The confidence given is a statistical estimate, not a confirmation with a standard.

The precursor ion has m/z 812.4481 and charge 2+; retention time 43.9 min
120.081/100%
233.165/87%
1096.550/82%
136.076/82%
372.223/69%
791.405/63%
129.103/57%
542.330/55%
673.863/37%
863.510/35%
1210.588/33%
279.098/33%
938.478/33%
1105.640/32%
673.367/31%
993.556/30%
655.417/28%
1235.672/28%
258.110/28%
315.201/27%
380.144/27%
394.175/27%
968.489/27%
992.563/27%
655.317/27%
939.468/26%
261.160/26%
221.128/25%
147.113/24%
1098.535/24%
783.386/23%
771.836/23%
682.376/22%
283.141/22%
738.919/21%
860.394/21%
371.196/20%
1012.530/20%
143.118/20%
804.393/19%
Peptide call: FIQEIEHALGLGPAK selected as M+1
Confidence: probable
PTMs: none
Chemical formula: C75H119N19O21
Bonds covered: 9 of 14
Protein match: Exocyst complex component 4 (EXOC4, Q96A65)
Organism: Homo sapiens
Observed mass: 1622.882 Da (M+1 peak)
Assigned peaks: 120.081 [Imm-F], 129.103 [y1-H2O], 147.113 [y1], 233.165 [a2], 261.160 [b2], 315.201 [y3], 371.196 [int IQE], 372.223 [y4], 542.330 [y6], 655.417 [y7], 673.367 [y13-NH3++], 673.863 [y13-NH3++ iso1], 863.510 [y9], 968.489 [b8], 992.563 [y10], 1105.640 [y11]
Another precursor seems to contribute: YDTFSAFGNILSC(cam)K (2+, m/z 811.88): 279.098 [b2], 380.144 [b3], 394.175 [y3], 791.405 [y7], 938.478 [y8], 1096.550 [y10]

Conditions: The sample material stems from Homo sapiens. Sample conditions: run type: fraction series; strain: Hep3B; material: cells; health: hepatocellular carcinoma; method: Q Exactive, data-dependent LC-MS/MS; fraction: fraction 17. Peptide fragmentation: HCD.